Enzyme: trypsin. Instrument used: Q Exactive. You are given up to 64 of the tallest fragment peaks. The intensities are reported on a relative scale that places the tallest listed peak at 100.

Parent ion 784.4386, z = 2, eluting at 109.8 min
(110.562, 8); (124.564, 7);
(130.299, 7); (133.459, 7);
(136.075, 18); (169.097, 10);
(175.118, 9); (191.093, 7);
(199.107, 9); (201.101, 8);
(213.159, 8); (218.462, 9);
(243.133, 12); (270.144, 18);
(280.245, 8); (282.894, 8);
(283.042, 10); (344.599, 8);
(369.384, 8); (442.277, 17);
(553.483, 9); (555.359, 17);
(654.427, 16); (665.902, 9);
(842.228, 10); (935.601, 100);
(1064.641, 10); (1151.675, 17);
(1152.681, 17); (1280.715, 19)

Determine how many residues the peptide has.
15 amino acid residues.

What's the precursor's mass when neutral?
First m/z − 1.00728, then × 2: 1566.863 Da.

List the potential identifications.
{"SSIESEPALVLGPLR": "high"}

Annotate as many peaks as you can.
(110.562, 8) [?]; (124.564, 7) [?];
(130.299, 7) [?]; (133.459, 7) [?];
(136.075, 18) [?]; (169.097, 10) [internal PA];
(175.118, 9) [y1]; (191.093, 7) [?];
(199.107, 9) [?]; (201.101, 8) [?];
(213.159, 8) [internal LV]; (218.462, 9) [?];
(243.133, 12) [internal IE]; (270.144, 18) [b3-H2O];
(280.245, 8) [?]; (282.894, 8) [?];
(283.042, 10) [?]; (344.599, 8) [?];
(369.384, 8) [?]; (442.277, 17) [y4];
(553.483, 9) [?]; (555.359, 17) [y5];
(654.427, 16) [y6]; (665.902, 9) [?];
(842.228, 10) [?]; (935.601, 100) [y9];
(1064.641, 10) [y10]; (1151.675, 17) [y11];
(1152.681, 17) [y11 13C]; (1280.715, 19) [y12]

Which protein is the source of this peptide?
NODAL modulator 1 (NOMO2, A0A671U6Y2), residues 684 to 698.

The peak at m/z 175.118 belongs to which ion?
You are looking at y1 at m/z 175.118, which corresponds to the last residue (R), charge 1+.